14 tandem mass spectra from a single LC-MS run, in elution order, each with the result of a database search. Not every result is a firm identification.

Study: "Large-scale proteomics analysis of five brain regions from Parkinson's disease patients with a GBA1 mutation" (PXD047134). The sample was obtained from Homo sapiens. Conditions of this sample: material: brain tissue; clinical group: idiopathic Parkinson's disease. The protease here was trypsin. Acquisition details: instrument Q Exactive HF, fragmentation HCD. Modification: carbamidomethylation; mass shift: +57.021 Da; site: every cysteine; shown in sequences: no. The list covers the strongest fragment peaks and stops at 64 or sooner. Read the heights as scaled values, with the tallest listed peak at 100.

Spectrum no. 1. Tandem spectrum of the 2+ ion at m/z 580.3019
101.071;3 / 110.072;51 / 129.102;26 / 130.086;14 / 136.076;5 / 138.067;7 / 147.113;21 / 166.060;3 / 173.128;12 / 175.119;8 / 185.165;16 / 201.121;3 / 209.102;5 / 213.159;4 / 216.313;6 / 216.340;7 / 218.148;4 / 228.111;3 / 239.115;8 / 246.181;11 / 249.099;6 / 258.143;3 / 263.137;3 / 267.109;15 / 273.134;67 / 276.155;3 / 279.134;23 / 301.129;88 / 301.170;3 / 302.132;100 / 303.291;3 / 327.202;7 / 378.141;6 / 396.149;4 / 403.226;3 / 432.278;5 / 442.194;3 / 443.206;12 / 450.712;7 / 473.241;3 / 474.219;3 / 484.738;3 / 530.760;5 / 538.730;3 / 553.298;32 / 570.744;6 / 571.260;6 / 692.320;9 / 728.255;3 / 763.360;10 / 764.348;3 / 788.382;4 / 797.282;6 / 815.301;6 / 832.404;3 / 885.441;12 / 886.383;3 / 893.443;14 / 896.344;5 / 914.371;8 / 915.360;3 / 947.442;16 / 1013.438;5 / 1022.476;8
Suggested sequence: VIDVDRGEEK 65%
What each peak is: 147.113 [y1], 276.155 [y2], 832.404 [y7], 947.442 [y8], 474.219 [y8²⁺], 530.760 [y9²⁺], 213.159 [b2], 129.102 [y1-H2O], 130.086 [y1-NH3], 258.143 [y2-H2O], 185.165 [a2]

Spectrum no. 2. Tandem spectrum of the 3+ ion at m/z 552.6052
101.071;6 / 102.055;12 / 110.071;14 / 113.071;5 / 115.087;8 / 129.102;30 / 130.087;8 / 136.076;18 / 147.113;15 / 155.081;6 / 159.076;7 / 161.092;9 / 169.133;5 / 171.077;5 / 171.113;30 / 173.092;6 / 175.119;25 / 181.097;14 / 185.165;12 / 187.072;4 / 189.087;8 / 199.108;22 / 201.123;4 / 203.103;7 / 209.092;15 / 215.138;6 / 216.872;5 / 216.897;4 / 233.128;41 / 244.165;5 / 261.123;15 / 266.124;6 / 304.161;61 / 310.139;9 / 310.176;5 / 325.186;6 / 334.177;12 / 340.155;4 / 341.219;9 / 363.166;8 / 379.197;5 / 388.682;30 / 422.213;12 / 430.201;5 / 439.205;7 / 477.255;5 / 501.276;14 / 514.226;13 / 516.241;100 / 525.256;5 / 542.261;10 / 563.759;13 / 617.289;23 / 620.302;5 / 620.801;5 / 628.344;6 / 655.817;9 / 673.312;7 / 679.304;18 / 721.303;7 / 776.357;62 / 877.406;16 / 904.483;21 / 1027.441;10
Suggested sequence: TSRALVADSHPESER isolated at M+1 90%
What each peak is: 175.119 [y1], 304.161 [y2], 617.289 [y5], 1027.441 [y9], 514.226 [y9²⁺], 563.759 [y10²⁺], 620.302 [y11²⁺], 655.817 [y12²⁺], 189.087 [b2], 171.077 [b2-H2O], 161.092 [a2], 102.055 [Imm-E], 110.071 [Imm-H], 620.801 [y11²⁺ isotope]

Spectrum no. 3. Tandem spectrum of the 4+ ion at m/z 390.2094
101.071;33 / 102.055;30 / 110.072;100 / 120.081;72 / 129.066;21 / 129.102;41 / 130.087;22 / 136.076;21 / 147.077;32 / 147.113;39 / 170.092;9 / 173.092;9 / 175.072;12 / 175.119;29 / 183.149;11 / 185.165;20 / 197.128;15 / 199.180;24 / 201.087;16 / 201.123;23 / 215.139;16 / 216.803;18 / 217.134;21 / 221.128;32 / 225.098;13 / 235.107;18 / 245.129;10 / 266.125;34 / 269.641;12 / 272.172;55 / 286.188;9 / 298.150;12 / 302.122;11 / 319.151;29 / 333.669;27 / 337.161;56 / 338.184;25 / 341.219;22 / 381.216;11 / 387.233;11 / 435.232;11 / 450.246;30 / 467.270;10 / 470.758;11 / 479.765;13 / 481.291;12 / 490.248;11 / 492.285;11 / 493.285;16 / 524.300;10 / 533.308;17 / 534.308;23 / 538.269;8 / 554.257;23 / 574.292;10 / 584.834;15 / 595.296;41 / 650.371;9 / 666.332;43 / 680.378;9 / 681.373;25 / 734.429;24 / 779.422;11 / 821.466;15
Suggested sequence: none found

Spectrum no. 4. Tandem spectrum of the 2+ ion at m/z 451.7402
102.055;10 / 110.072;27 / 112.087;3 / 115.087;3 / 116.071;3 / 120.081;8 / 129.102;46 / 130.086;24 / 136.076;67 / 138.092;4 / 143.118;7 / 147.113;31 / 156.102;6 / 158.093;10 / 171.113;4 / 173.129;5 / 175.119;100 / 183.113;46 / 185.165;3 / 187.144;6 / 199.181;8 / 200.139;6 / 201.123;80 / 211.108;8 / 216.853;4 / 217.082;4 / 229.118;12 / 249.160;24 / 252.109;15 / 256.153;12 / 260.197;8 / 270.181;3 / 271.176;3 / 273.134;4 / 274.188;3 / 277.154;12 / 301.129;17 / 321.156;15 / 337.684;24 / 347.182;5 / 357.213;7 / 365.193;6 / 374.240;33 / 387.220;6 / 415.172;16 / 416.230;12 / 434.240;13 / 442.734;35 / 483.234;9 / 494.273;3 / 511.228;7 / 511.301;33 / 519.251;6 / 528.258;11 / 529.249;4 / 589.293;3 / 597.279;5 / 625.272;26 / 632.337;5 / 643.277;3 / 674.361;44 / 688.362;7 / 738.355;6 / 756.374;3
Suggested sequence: EVYHNLK 99%
What each peak is: 147.113 [y1], 260.197 [y2], 374.240 [y3], 511.301 [y4], 256.153 [y4²⁺], 674.361 [y5], 337.684 [y5²⁺], 387.220 [y6²⁺], 229.118 [b2], 643.277 [b5], 756.374 [b6], 129.102 [y1-H2O], 130.086 [y1-NH3], 357.213 [y3-NH3], 494.273 [y4-NH3], 211.108 [b2-H2O], 511.228 [b4-H2O], 625.272 [b5-H2O], 738.355 [b6-H2O], 102.055 [a1], 201.123 [a2], 442.734 [p-H2O²⁺], 252.109 [internal HN], 273.134 [internal YH-CO], 301.129 [internal YH], 365.193 [internal HNL], 415.172 [internal YHN], 528.258 [internal YHNL], 110.072 [Imm-H], 136.076 [Imm-Y]

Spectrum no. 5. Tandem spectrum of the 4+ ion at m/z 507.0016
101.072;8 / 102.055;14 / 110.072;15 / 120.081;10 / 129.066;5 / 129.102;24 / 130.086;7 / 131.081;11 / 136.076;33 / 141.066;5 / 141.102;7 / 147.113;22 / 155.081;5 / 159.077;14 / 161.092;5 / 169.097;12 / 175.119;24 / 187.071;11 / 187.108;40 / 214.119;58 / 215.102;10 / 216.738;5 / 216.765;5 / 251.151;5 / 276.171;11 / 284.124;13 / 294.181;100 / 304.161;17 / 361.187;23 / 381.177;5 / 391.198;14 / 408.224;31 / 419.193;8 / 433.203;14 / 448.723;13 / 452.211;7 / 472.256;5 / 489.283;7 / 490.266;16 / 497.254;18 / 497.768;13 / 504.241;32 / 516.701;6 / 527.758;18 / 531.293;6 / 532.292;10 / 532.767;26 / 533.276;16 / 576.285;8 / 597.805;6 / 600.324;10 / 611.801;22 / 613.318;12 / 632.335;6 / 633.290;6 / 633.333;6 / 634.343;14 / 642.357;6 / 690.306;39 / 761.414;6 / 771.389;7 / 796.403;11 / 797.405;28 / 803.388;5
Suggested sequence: SAPGHALHPGEPALGEAEER 99%
What each peak is: 175.119 [y1], 304.161 [y2], 433.203 [y3], 504.241 [y4], 633.290 [y5], 690.306 [y6], 803.388 [y7], 159.077 [b2], 771.389 [b8], 527.758 [b11²⁺], 576.285 [b12²⁺], 611.801 [b13²⁺], 141.066 [b2-H2O], 131.081 [a2], 284.124 [internal PGE], 381.177 [internal PGEP], 452.211 [internal PGEPA], 613.318 [internal PGHALH], 102.055 [Imm-E], 110.072 [Imm-H]

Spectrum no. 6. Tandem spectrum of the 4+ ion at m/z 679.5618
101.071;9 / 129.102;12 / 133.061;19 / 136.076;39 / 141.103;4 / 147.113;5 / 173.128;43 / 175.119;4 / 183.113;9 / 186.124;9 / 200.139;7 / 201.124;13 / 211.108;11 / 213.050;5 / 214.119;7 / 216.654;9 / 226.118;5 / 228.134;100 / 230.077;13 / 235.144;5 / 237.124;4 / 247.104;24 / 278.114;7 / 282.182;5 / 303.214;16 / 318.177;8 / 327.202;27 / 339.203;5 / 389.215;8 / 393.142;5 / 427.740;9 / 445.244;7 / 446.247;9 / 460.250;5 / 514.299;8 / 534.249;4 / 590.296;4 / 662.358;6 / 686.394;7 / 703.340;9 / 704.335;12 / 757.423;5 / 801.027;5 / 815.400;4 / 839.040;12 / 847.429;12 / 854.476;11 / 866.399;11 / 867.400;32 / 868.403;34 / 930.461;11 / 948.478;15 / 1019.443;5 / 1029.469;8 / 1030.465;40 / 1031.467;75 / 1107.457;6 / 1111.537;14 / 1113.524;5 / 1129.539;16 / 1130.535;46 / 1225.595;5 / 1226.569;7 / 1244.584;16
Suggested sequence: SLDGAEFSRPASVSEN[Deamidated]HDAGPDGDKR 35%
What each peak is: 175.119 [y1], 303.214 [y2], 590.296 [y5], 815.400 [y8], 534.249 [y10²⁺], 839.040 [y24³⁺], 201.124 [b2], 183.113 [b2-H2O], 1113.524 [b11-H2O], 173.128 [a2]

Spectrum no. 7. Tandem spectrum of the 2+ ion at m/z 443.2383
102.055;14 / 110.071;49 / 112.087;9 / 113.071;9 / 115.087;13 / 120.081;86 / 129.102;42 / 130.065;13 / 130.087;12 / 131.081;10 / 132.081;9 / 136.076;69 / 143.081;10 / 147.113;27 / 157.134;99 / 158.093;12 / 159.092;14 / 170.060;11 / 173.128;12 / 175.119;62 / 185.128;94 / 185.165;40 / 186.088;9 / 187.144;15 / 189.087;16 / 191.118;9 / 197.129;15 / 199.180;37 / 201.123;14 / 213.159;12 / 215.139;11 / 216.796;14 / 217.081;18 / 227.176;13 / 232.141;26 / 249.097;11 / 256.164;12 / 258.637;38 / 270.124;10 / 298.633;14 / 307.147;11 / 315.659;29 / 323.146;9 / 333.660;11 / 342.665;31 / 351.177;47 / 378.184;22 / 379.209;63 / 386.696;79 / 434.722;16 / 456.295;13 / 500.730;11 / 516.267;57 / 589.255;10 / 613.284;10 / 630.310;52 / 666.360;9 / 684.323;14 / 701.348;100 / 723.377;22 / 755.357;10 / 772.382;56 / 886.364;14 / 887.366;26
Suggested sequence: LAANHFGR 99%
What each peak is: 175.119 [y1], 232.141 [y2], 379.209 [y3], 516.267 [y4], 258.637 [y4²⁺], 630.310 [y5], 315.659 [y5²⁺], 701.348 [y6], 351.177 [y6²⁺], 772.382 [y7], 386.696 [y7²⁺], 185.128 [b2], 256.164 [b3], 158.093 [y1-NH3], 613.284 [y5-NH3], 307.147 [y5-NH3²⁺], 684.323 [y6-NH3], 342.665 [y6-NH3²⁺], 755.357 [y7-NH3], 378.184 [y7-NH3²⁺], 157.134 [a2], 434.722 [p-NH3²⁺], 115.087 [internal AA-CO], 143.081 [internal AA], 186.088 [internal AN], 323.146 [internal ANH], 110.071 [Imm-H], 112.087 [Imm-R-NH3], 120.081 [Imm-F]

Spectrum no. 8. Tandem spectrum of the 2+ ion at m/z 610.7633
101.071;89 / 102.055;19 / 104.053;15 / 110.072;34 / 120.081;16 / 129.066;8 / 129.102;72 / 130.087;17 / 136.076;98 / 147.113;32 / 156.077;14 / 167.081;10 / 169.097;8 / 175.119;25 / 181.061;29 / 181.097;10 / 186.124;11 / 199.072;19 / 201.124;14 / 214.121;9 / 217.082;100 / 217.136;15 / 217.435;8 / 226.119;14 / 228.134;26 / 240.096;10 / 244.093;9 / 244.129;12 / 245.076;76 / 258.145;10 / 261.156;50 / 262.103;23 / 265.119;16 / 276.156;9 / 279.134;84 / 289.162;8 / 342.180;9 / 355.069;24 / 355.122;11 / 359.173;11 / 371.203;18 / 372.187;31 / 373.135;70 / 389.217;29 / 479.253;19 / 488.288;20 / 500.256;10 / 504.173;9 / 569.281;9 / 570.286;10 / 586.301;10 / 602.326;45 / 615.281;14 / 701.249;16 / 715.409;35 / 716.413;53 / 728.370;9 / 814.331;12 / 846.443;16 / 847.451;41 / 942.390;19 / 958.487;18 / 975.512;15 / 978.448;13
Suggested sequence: THCGNMLQPY 40%
What each peak is: 279.134 [y2], 701.249 [b6], 814.331 [b7], 942.390 [b8], 101.071 [Imm-Q], 104.053 [Imm-M], 110.072 [Imm-H], 136.076 [Imm-Y]

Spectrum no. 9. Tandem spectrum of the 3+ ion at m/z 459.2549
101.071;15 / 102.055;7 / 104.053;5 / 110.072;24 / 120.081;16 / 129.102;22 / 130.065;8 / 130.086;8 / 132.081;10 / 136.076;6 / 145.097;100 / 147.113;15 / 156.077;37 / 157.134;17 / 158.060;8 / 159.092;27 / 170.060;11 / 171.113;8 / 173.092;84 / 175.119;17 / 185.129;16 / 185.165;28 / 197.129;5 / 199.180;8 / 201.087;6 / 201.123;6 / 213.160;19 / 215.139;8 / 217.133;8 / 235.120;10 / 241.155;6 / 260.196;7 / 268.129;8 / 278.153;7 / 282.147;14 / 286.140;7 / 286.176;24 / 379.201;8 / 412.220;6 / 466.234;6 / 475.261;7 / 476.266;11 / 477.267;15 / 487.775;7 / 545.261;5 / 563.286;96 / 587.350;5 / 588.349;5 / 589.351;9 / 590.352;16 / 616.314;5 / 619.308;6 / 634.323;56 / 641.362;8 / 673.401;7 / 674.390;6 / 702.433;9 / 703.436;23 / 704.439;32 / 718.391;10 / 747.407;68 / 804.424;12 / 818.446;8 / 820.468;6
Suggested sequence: WSKPHVATLSLH 55%
What each peak is: 156.077 [y1], 641.362 [y6], 487.775 [y9²⁺], 619.308 [b5-NH3], 110.072 [Imm-H], 159.092 [Imm-W]

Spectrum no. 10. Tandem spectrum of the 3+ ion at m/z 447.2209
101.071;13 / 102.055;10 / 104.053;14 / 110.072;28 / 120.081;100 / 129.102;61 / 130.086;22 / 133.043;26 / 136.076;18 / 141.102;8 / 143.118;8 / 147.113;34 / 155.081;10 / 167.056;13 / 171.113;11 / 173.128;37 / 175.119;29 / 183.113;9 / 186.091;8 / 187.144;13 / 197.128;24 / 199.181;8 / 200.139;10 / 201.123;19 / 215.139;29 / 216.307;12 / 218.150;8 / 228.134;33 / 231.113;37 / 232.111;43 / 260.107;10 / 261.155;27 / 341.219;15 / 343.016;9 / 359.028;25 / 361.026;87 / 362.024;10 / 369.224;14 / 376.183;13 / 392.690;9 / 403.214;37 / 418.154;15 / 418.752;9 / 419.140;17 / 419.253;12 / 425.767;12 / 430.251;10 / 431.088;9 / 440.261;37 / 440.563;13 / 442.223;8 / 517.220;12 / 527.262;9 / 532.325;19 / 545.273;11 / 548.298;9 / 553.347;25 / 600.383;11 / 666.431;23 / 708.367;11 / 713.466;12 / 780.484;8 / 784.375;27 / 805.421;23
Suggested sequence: QFCVPGFKN[Deamidated]NK 95%
What each peak is: 147.113 [y1], 261.155 [y2], 376.183 [y3], 708.367 [y6], 805.421 [y7], 403.214 [y7²⁺], 129.102 [y1-H2O], 130.086 [y1-NH3], 418.154 [b3-H2O], 419.140 [b3-NH3], 517.220 [b4-H2O], 101.071 [a1], 545.273 [internal PGFKN[Deamidated]], 120.081 [Imm-F], 133.043 [Imm-C(cam)]

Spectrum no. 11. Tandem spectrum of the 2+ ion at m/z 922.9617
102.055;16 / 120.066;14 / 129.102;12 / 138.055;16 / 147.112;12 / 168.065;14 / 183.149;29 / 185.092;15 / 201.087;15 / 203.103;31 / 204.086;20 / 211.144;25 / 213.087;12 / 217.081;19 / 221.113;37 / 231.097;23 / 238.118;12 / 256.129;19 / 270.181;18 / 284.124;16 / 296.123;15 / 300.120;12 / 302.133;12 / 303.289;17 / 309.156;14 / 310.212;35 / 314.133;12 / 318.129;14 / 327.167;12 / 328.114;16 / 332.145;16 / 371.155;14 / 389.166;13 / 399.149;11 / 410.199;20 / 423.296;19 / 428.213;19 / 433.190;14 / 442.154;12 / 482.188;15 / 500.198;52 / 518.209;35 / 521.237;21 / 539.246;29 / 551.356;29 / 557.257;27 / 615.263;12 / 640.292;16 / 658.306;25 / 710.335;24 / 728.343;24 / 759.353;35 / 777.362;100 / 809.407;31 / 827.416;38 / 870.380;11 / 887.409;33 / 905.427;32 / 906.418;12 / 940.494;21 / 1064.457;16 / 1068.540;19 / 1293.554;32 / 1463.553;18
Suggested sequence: EATDTPIVIQPASATETT 99%
What each peak is: 120.066 [y1], 221.113 [y2], 777.362 [y8], 905.427 [y9], 201.087 [b2], 302.133 [b3], 518.209 [b5], 615.263 [b6], 728.343 [b7], 827.416 [b8], 940.494 [b9], 1068.540 [b10], 203.103 [y2-H2O], 332.145 [y3-H2O], 433.190 [y4-H2O], 759.353 [y8-H2O], 887.409 [y9-H2O], 284.124 [b3-H2O], 399.149 [b4-H2O], 500.198 [b5-H2O], 710.335 [b7-H2O], 809.407 [b8-H2O], 102.055 [a1], 183.149 [internal PI-CO], 211.144 [internal PI], 213.087 [internal TE-H2O], 217.081 [internal TD], 231.097 [internal TE], 238.118 [internal PAS-H2O], 256.129 [internal PAS], 296.123 [internal DTP-H2O], 300.120 [internal TDT-H2O], 310.212 [internal PIV], 314.133 [internal DTP], 318.129 [internal TDT], 327.167 [internal PASA], 389.166 [internal ATDT], 423.296 [internal PIVI], 428.213 [internal PASAT], 551.356 [internal PIVIQ], 557.257 [internal PASATE]

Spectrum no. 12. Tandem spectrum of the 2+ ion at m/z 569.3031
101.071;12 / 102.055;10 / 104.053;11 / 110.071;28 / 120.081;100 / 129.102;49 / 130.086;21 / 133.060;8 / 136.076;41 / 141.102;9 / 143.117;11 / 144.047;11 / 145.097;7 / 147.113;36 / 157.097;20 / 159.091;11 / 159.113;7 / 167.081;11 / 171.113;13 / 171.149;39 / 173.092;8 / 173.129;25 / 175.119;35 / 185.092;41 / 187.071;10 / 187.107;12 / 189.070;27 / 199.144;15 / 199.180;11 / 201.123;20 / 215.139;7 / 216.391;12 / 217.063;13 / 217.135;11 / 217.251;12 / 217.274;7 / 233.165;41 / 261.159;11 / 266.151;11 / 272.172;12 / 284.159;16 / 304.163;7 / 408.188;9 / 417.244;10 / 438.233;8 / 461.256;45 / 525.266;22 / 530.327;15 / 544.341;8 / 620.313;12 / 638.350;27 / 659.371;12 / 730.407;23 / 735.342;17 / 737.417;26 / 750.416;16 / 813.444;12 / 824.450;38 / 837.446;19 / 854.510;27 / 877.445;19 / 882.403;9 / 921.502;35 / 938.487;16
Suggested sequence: EGLSGYLIER isolated at M+1 90%
What each peak is: 175.119 [y1], 304.163 [y2], 417.244 [y3], 530.327 [y4], 750.416 [y6], 837.446 [y7], 187.071 [b2], 102.055 [a1], 136.076 [Imm-Y]

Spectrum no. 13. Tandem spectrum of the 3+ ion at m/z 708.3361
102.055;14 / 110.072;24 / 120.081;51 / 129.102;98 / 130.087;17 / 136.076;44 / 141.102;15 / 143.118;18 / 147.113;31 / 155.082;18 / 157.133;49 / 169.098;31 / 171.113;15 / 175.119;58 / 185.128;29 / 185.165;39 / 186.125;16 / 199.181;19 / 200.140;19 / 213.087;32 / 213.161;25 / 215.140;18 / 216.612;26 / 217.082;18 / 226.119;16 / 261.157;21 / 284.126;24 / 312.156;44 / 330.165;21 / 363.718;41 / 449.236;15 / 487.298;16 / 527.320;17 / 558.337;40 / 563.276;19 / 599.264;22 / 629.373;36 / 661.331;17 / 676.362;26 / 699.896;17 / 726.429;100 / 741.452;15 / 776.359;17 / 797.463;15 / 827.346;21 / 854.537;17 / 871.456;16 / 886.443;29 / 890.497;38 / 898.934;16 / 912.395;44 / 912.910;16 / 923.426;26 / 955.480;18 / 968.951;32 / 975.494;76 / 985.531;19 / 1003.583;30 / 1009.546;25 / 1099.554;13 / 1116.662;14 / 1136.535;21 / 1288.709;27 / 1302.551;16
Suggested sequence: N[Deamidated]SDPALGLDDDPDAPAAQLAR 85%
What each peak is: 175.119 [y1], 487.298 [y4], 558.337 [y5], 629.373 [y6], 726.429 [y7], 363.718 [y7²⁺], 797.463 [y8], 1009.546 [y10], 599.264 [b6]

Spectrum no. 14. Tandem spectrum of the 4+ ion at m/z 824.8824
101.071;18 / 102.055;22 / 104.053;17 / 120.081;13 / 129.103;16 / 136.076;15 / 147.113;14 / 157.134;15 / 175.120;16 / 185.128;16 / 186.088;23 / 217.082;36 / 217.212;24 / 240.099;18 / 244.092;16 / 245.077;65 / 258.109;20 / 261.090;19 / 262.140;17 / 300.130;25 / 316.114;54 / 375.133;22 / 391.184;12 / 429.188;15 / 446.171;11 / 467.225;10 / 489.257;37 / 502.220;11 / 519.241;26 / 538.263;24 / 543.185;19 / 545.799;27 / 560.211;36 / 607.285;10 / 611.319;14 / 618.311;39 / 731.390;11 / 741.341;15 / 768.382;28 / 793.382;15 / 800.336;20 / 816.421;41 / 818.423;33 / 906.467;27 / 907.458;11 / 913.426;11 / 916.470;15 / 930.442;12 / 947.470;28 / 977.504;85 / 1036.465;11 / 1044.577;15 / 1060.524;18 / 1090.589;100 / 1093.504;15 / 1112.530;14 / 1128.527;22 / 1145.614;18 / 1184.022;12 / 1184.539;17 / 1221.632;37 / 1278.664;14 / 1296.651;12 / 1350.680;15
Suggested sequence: DEALEQNIQALEEN[Deamidated]HQTQEQESLVQEDK 70%; else DEALEQNIQALEENHQTQ[Deamidated]EQESLVQEDK 10%; else DEALEQNIQALEENHQ[Deamidated]TQEQESLVQEDK 5%
Same sequence; the site is what is uncertain.
What each peak is for the first candidate: 147.113 [y1], 262.140 [y2], 391.184 [y3], 519.241 [y4], 618.311 [y5], 731.390 [y6], 818.423 [y7], 947.470 [y8], 538.263 [y9²⁺], 1036.465 [y17²⁺], 1128.527 [y19²⁺], 245.077 [b2], 316.114 [b3], 800.336 [b7], 913.426 [b8], 1112.530 [b10], 129.103 [y1-H2O], 502.220 [y4-NH3], 930.442 [y8-NH3], 1184.022 [y20-NH3²⁺], 217.082 [a2], 101.071 [Imm-Q], 102.055 [Imm-E]